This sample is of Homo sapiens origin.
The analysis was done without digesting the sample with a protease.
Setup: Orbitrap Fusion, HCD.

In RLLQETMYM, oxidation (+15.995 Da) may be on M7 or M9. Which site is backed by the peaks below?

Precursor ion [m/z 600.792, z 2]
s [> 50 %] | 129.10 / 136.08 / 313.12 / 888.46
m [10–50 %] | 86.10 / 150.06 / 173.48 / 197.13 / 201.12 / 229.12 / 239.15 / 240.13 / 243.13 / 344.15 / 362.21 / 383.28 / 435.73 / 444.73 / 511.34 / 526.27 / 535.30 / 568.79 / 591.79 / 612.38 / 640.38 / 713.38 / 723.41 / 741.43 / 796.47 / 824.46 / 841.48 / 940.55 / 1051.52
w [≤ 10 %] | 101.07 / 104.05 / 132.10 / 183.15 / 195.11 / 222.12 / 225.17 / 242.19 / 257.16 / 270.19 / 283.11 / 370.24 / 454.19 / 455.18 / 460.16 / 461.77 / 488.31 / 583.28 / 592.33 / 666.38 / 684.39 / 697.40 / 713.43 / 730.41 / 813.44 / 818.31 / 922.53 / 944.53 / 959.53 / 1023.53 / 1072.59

The assignment to M7 agrees with y2 at 313.12, b8(2+) at 526.27 and b7 at 888.46, while the assignment to M9 does not. RLLQETM(+15.99)YM, with M7 as the site.

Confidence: 99%
Peak identities:
  86.10 imm L/I
  101.07 imm Q
  104.05 imm M
  136.08 imm Y
  150.06 y1
  270.19 b2
  313.12 y2
  362.21 b6-H2O(2+)
  383.28 b3
  435.73 b7-H2O(2+)
  444.73 b7(2+)
  460.16 y3
  511.34 b4
  526.27 b8(2+)
  568.79 precursor-CH4SO(2+)
  591.79 precursor-H2O(2+)
  612.38 a5
  640.38 b5
  713.43 a6
  723.41 b6-H2O
  741.43 b6
  818.31 y6
  824.46 b7-CH4SO
  888.46 b7
  1023.53 a8
  1051.52 b8